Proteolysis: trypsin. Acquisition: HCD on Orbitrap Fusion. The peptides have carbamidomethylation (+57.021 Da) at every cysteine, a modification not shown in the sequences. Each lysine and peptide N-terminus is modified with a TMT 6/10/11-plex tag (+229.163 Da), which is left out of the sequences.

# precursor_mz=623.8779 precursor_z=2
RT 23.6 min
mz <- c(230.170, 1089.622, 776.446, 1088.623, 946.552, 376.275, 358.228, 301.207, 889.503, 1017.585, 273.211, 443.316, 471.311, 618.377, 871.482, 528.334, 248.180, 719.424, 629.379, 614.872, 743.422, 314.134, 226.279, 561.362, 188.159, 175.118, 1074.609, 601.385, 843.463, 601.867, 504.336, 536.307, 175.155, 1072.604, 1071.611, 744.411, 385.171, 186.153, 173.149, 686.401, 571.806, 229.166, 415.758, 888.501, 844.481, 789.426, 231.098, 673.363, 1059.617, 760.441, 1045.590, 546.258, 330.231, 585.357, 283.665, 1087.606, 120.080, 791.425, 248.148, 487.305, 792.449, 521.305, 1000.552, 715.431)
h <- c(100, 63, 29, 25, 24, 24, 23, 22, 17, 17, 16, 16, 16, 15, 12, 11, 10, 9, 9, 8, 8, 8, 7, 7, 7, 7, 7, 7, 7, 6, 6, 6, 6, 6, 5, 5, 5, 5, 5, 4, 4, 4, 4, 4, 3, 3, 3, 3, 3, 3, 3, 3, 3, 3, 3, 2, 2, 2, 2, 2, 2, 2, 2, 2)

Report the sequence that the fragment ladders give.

The precursor at m/z 623.8779, charge 2+, has a neutral mass of 1245.741 Da.

y ladder from the C-terminus, baseline water + proton = 19.018:
y1 376.275: +357.257 = K(+229.16)
y2 504.336: +128.061 = Q
y3 561.362: +57.026 = G
y4 618.377: +57.015 = G
y5 719.424: +101.047 = T
y6 776.446: +57.022 = G
y8 946.552: +170.106 = tentatively A + V, or G + L/I, order unknown
Subtract the last y ion from the whole peptide (MH+): 300.20 = A with the terminal +229.16

b series, reading in from the N-terminus, initial value a proton (1.007):
b1 301.207: +300.200 = A with the terminal +229.16
b2 358.228: +57.021 = G
b3 471.311: +113.083 = L/I
b4 528.334: +57.023 = G
b5 629.379: +101.045 = T
b6 686.401: +57.022 = G
b7 743.422: +57.021 = G
b8 871.482: +128.060 = Q
Step from the last b ion to MH+ less water: 357.26 = K(+229.16)

Calculated mass 1245.745 Da; matched peptide AGLGTGGQK. The steps do not tell L from I, so the letters chosen there are not shown by the ladders.

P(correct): 99%
Fragment annotation:
ion	m/z
y1	376.275
y2	504.336
y3	561.362
y4	618.377
y5	719.424
y6	776.446
y8	946.552
b1	301.207
b2	358.228
b3	471.311
b4	528.334
b5	629.379
b6	686.401
b7	743.422
b8	871.482
y2-NH3	487.305
a1	273.211
a2	330.231
a3	443.316
a5	601.385
a7	715.431
precursor-H2O 2+	614.872
intact tag	230.170